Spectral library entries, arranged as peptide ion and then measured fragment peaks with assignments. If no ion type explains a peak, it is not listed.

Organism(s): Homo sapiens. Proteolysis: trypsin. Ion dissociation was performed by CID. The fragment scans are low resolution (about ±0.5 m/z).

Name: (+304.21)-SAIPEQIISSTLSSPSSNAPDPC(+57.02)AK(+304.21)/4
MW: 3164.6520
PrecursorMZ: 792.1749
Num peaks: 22
390.36 769 y4(2+)
451.41 243 y1
496.34 405 y6(2+)
522.42 364 y2
531.79 55 y7(2+)
576.40 156 b3
622.43 193 b9(2+)
724.33 719 y11(2+)
764.11 999 b12-18(2+)
767.90 458 y12(2+)
773.10 168 b12(2+)
779.50 159 y4
807.70 82 b13-18(2+)
811.40 304 y13(2+)
816.79 485 b13(2+)
851.22 306 b14-18(2+)
867.88 98 y14(2+)
991.58 163 y6
1043.71 70 b7
1088.33 612 b19(2+)
1156.75 49 b8
1194.35 174 b21(2+)
Reliability: firm

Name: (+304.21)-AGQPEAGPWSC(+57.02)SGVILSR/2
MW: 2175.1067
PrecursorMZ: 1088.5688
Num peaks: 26
348.30 79 a1
375.25 80 y3
376.30 179 b1
433.39 226 b2
488.44 83 y4
533.33 177 a3
561.44 999 b3
562.42 338 b3 13C
731.53 97 y7
787.53 349 b5
788.50 203 b5 13C
830.58 66 a6
858.57 324 b6
859.55 198 b6 13C
891.56 122 y8
915.58 260 b7
916.63 159 b7 13C
978.65 158 y9
979.68 124 y9 13C
1261.83 216 y11
1318.88 355 y12
1389.89 303 y13
1616.00 596 y15
1801.10 78 y17
1802.05 360 b15
1803.05 202 b15 13C
Reliability: firm

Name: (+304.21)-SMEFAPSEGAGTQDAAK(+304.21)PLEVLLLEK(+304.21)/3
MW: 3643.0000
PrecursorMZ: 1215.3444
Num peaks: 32
451.37 123 y1
580.43 131 y2
652.33 78 b3
693.48 130 y3
694.47 50 y3 13C
799.47 169 b4
800.51 53 b4 13C
806.59 118 y4
870.50 325 b5
871.50 151 b5 13C
919.68 102 y5
920.59 44 y5 13C
966.71 215 y12(2+)
1018.75 88 y6
1138.60 85 y15(2+)
1144.45 999 b17(2+)
1147.94 45 y7
1167.53 101 y16(2+)
1183.67 124 b8
1184.87 70 b8 13C
1231.19 40 y18(2+)
1249.40 59 b19(2+)
1311.75 67 b10
1312.72 53 b10 13C
1314.07 144 b20(2+)
1357.99 416 y9
1358.98 292 y9 13C
1363.35 62 b21(2+)
1388.18 397 y21(2+)
1533.27 145 b24(2+)
1712.96 124 b14
1713.93 107 b14 13C
Reliability: firm

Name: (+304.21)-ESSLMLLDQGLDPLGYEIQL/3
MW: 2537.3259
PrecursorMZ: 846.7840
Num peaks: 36
373.36 31 y3
434.36 33 b1
483.48 173 b6(2+)
502.35 90 y4
540.06 249 b7(2+)
665.51 27 y5
690.20 999 b10(2+)
704.50 29 y6-18
721.49 122 b4
722.54 99 y6
746.81 492 b11(2+)
804.42 111 b12(2+)
852.67 126 b5
853.57 30 b5 13C
909.41 173 b14(2+)
915.67 28 y8-17
932.69 436 y8
933.64 218 y8 13C
965.73 214 b6
966.82 95 b6 13C
1019.14 153 b16(2+)
1029.70 33 y9-18
1047.82 225 y9
1048.79 170 y9 13C
1078.82 260 b7
1079.84 126 b7 13C
1160.84 45 y10
1193.93 52 b8
1194.93 43 b8 13C
1217.85 64 y11
1218.80 54 y11 13C
1321.99 28 b9
1492.11 48 b11
1493.07 30 b11 13C
1607.12 112 b12
1608.11 91 b12 13C
Reliability: firm